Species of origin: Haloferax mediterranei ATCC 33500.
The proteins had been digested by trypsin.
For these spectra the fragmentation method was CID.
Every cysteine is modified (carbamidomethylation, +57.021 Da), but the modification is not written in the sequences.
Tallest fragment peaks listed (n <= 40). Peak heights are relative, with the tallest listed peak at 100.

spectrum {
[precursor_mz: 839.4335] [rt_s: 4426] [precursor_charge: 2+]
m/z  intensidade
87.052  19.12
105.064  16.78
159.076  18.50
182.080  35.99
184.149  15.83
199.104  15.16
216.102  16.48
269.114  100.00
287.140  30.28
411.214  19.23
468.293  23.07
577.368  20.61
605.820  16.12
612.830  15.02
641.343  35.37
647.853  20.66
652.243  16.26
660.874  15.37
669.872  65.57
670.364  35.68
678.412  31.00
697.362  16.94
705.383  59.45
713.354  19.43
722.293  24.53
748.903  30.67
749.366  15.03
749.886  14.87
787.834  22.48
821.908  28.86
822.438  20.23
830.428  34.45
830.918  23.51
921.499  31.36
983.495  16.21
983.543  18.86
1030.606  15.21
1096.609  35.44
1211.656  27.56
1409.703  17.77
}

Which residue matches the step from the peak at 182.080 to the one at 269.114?
gap=87.034; residue=serine (S); residue mass=87.032

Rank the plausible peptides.
1) TPLRPLSMSLNAGASY, confident

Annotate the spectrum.
ion	m/z
y1+	182.08
y2+	269.11
b2+	199.10
b4+	468.29
b9+	983.54
b10+	1096.61
b12++	641.34
b13++	669.87
b14++	705.38
b15++	748.90
precursor-H2O++	830.43
precursor-NH3++	830.92
int. AS	159.08

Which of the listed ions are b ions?
b2, b4, b9, b10, b12, b13, b14 and b15.

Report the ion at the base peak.
m/z 269.114 is y2+: the last 2 residues (SY), charge 1+.

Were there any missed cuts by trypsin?
It has none.